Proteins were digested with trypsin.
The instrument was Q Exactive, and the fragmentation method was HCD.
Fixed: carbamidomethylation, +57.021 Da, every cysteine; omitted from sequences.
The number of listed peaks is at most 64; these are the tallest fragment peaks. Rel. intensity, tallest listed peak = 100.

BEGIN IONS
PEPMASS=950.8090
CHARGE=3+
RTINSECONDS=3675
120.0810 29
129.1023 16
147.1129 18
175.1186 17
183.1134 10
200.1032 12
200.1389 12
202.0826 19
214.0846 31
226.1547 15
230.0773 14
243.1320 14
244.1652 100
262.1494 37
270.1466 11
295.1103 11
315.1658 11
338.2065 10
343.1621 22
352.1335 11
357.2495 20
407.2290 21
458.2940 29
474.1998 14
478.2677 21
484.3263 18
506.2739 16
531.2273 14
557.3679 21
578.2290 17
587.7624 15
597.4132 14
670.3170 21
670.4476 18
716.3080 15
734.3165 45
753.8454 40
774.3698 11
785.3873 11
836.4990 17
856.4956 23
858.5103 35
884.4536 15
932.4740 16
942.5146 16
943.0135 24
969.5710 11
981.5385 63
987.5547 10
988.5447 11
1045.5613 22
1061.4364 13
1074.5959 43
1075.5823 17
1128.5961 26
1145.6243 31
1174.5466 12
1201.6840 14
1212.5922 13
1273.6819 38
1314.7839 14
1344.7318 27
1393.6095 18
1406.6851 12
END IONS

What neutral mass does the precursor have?
Taking the proton mass 1.00728 off the m/z and then multiplying by 3 gives 2849.405 Da.

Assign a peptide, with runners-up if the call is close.
FM(+15.99)GPEGVGNSSLSNIAGAASEGMLVTLPK [confident, 99%]

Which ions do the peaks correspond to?
120.0810 [imm F], 129.1023 [y1-H2O], 147.1129 [y1], 200.1032 [int AGA], 202.0826 [int NS], 226.1547 [y2-H2O], 244.1652 [y2], 295.1103 [b2], 315.1658 [int LSN], 343.1621 [int EGVG], 352.1335 [b3], 357.2495 [y3], 458.2940 [y4], 557.3679 [y5], 578.2290 [b5], 670.3170 [b7-CH4SO], 670.4476 [y6], 716.3080 [b7-H2O], 734.3165 [b7], 858.5103 [y8], 987.5547 [y9], 1061.4364 [b11-H2O], 1074.5959 [y10], 1128.5961 [y11-NH3], 1145.6243 [y11], 1273.6819 [y13], 1344.7318 [y14], 1393.6095 [b14]

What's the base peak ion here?
The signal at m/z 244.1652 is annotated y2: the last 2 residues (PK), charge 1+.

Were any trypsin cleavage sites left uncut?
No.

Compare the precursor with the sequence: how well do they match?
m/z (calc) = 950.8053; error = +3.9 ppm.